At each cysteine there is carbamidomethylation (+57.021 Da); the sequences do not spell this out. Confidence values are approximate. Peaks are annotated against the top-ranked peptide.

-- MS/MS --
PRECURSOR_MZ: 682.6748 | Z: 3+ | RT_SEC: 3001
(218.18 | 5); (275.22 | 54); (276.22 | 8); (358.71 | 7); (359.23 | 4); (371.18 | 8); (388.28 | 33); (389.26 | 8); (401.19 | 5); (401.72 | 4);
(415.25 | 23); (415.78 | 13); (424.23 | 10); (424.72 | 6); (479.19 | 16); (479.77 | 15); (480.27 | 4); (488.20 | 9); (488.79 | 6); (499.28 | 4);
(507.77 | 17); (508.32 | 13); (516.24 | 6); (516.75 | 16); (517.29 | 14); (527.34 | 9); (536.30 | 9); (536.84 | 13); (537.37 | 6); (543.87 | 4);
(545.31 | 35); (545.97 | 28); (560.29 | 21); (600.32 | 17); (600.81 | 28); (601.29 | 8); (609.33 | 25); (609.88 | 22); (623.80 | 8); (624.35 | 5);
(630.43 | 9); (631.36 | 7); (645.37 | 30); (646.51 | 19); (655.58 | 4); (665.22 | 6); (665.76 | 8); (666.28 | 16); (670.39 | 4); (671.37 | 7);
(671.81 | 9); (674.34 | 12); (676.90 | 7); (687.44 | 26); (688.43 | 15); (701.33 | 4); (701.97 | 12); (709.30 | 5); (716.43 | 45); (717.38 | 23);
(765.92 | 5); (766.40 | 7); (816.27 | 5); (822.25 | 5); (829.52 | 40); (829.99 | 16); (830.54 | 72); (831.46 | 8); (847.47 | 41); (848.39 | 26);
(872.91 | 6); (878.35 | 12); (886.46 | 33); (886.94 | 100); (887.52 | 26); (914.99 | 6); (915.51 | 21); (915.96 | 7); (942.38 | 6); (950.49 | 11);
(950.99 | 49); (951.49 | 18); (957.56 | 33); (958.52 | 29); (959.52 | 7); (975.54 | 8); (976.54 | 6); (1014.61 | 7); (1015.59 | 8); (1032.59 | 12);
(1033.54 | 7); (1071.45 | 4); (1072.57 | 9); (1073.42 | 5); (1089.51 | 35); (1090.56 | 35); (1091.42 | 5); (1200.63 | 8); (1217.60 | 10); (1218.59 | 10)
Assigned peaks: y2 +AK at 218.18, y3 +G at 275.22, y4 +I at 388.28, y6 +NQ at 630.43, y7 +G at 687.44, y8 +C at 847.47, y8++ at 424.23, y9 +Q at 975.54, y9++ at 488.20, y10 +G at 1032.59, y10++ at 516.75, y11 +G at 1089.51, y11++ at 545.31, y12 +Q at 1217.60, y12++ at 609.33, y14++ +AI at 701.33, b5 at 645.37, b6 +A at 716.43, b6++ at 358.71, b7 +I at 829.52, b8 +Q at 957.56, b9 +G at 1014.61, b9++ at 507.77, b10++ +G at 536.30, b11++ +Q at 600.32, b14++ +CGN at 765.92, b15++ +Q at 829.99, b16++ +I at 886.46, b17++ +G at 914.99, y7-NH3 at 670.39, y11-NH3 at 1072.57, y12-NH3 at 1200.63, b10-H2O++ at 527.34, b12-H2O++ at 671.37, b3-H2O or b7++ at 415.25, b18++ or y18++ at 950.49, y4 iso1 at 389.26, b6 iso1 at 717.38, y8 iso1 at 848.39, y9 iso1 at 976.54, y10 iso1 at 1033.54, y11-NH3 iso1 at 1073.42
Best match: M[+15.9949]REIVAIQGGQCGNQIGAK
Match probability: 99%
Alternatives: none found
Modifications: oxidation on M1
Formula: C83H144N28O28S2
Theoretical neutral mass: 2045.0146 Da
Error: -5.9 ppm
Share of listed intensity explained: 47%
Cleavages seen: 13 of 18

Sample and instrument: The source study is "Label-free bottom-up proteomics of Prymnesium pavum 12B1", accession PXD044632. Origin (species): Prymnesium parvum. Sample conditions: strain: 12B1; material: lyophilized cell pellet; extract: tryptic peptides (urea/SDS lysate). The sample was digested using trypsin. Fragmentation was carried out by CID, with Orbitrap Fusion as the instrument. Fragment masses are of low resolution, good to about 0.5 m/z.